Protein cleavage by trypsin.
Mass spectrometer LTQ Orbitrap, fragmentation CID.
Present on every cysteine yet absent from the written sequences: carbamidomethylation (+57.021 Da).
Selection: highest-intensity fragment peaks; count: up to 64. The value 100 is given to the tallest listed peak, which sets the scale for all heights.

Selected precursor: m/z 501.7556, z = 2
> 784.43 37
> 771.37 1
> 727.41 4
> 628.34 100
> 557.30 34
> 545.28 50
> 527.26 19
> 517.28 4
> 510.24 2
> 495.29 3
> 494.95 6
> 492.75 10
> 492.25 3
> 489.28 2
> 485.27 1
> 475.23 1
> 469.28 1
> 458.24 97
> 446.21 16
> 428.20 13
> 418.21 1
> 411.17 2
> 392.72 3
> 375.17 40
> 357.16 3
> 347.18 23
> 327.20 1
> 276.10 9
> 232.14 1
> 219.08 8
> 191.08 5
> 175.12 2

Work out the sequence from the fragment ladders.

Charge 2+ and m/z 501.7556 put the neutral mass of the precursor at 1001.497 Da.

From a start of water plus a proton (19.018), the y ions read from the C-terminal end:
y1 175.12: +156.10 = R
y2 232.14: +57.02 = G
y4 458.24: +226.10 = possibly E + P
y5 557.30: +99.06 = V
y6 628.34: +71.04 = A
y7 727.41: +99.07 = V
y8 784.43: +57.02 = G
Difference between MH+ and the last y ion: 218.07 = possibly A + M(+15.99), or M + S

Take a proton (1.007) as the start and read the b series from the N-terminus:
b2 219.08: +218.07 = possibly A + M(+15.99), or M + S
b3 276.10: +57.02 = G
b4 375.17: +99.07 = V
b5 446.21: +71.04 = A
b6 545.28: +99.07 = V
b8 771.37: +226.09 = possibly E + P
Remaining mass between the last b ion and MH+ - H2O: 213.12 = possibly G + R, or N + V

Result: [gap 218.07]GVAV[gap 226.09]GR, incomplete where a mass is shown.

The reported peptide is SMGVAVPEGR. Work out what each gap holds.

218.07 = SM (calculated 218.073)
226.09 = PE (calculated 226.095)
Its calculated mass is 1001.496 Da, and the precursor gives 1001.497.

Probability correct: 99%
Labelled peaks:
* 175.12 = y1
* 191.08 = a2
* 219.08 = b2
* 232.14 = y2
* 276.10 = b3
* 327.20 = internal GVAV
* 347.18 = a4
* 357.16 = b4-H2O
* 375.17 = b4
* 392.72 = y8²⁺
* 418.21 = a5
* 428.20 = b5-H2O
* 446.21 = b5
* 458.24 = y4
* 492.75 = p-H2O²⁺
* 517.28 = a6
* 527.26 = b6-H2O
* 545.28 = b6
* 557.30 = y5
* 628.34 = y6
* 727.41 = y7
* 771.37 = b8
* 784.43 = y8